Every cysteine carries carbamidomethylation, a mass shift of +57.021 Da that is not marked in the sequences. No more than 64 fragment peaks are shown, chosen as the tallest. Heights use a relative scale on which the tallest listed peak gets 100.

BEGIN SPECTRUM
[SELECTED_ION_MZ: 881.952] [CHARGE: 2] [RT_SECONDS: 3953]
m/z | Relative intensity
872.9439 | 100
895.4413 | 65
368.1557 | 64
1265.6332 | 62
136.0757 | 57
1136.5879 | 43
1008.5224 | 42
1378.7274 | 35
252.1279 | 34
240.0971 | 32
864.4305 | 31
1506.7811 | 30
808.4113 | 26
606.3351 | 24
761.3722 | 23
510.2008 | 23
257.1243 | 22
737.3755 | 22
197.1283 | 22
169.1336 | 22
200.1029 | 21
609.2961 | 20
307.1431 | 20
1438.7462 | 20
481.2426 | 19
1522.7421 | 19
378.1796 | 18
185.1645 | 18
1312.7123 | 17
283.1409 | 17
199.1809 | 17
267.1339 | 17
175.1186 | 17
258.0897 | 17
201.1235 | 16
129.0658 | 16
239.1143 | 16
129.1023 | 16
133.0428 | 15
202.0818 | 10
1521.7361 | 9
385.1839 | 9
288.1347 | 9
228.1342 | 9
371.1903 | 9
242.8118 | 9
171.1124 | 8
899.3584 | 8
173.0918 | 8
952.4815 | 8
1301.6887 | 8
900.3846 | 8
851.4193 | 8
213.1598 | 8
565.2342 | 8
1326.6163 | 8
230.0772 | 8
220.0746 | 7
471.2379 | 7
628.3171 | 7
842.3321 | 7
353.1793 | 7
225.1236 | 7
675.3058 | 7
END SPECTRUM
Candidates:
* QQQLEQLSAMGFLNR 99%
Mods: none
Calculated mass: 1761.8832 Da
Matched intensity: 53%
Protein match: Ubiquilin-1 (UBQLN1, Q9UMX0)
Location: 548-562
Precursor neutral mass: 1761.889 Da
Fragment assignments: y1 at 175.1186, internal LS at 201.1235, internal LN at 228.1342, b2-H2O at 239.1143, b2-NH3 at 240.0971, b2 at 257.1243, internal QLE-H2O at 353.1793, b3-NH3 at 368.1557, internal QLE at 371.1903, b3 at 385.1839, b4-NH3 at 481.2426, y5 at 606.3351, b5-H2O at 609.2961, y6 at 737.3755, y7 at 808.4113, b7-NH3 at 851.4193, p-H2O++ at 872.9439, y8 at 895.4413, y9 at 1008.5224, y10 at 1136.5879, y11 at 1265.6332, y12 at 1378.7274, y13 at 1506.7811

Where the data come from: Sampled organism(s): Homo sapiens. Method used for fragmentation: HCD.